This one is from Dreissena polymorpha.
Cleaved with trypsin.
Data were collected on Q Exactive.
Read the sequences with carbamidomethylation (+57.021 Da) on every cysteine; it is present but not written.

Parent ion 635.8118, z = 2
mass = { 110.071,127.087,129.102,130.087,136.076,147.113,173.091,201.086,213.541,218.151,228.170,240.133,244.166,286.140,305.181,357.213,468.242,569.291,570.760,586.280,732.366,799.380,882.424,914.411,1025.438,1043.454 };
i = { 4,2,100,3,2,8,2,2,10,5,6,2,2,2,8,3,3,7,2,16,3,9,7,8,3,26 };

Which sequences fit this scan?
VKEDTETYSAK - high

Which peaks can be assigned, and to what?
[(147.113, "y1"), (218.151, "y2"), (305.181, "y3"), (468.242, "y4"), (569.291, "y5"), (799.380, "y7"), (914.411, "y8"), (1043.454, "y9"), (586.280, "y10++"), (228.170, "b2"), (357.213, "b3"), (129.102, "y1-H2O"), (130.087, "y1-NH3"), (1025.438, "y9-H2O"), (136.076, "imm. Y")]

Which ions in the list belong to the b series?
b2 and b3.

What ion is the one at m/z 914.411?
m/z 914.411 is assigned as y8, that is, the last 8 residues (DTETYSAK), charge 1+.

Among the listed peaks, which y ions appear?
y1, y2, y3, y4, y5, y7, y8, y9 and y10.